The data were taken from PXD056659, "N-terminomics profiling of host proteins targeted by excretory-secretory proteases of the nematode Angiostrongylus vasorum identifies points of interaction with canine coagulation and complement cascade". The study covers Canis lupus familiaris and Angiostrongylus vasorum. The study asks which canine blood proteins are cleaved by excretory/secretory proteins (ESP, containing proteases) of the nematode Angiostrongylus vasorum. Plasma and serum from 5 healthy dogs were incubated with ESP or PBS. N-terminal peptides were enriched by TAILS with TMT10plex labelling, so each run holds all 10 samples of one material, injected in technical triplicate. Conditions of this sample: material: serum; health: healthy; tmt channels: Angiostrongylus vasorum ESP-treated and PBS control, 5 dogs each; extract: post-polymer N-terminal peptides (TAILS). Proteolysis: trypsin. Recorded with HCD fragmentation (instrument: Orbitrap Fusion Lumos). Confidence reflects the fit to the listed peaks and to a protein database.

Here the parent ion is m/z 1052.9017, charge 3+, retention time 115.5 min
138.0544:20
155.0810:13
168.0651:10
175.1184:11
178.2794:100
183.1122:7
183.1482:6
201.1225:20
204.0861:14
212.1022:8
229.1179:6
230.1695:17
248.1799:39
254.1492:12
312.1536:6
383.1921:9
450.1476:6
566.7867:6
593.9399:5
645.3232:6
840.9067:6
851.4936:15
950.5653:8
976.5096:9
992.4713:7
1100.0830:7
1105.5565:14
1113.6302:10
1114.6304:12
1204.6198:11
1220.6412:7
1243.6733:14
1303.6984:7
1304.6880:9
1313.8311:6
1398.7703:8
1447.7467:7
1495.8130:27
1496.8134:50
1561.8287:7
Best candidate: [+229.1629]-EVTSDSGSIVVSGLTPGVEYVYTISVLR, 0.90
Modifications: a TMT 6/10/11-plex tag on the N-terminus | Theoretical neutral mass: 3155.6805 Da | Share of listed intensity explained: 32% | Bond coverage: 11 of 27 | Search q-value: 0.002 | From protein: Fibronectin (FN1, Q28275) | Stretches of unproven order: E1-S8, S12-G13, L14-T15, G17-E19, Y22-L27
Annotation:
175.1184	y1
230.1695	tag ion
254.1492	internal PGV
383.1921	internal PGVE
645.3232	internal PGVEYV
851.4936	y7
950.5653	y8
992.4713	b8
1105.5565	b9
1113.6302	y9
1114.6304	y9 isotope
1204.6198	b10
1303.6984	b11
1398.7703	y12
1447.7467	b13
1495.8130	y13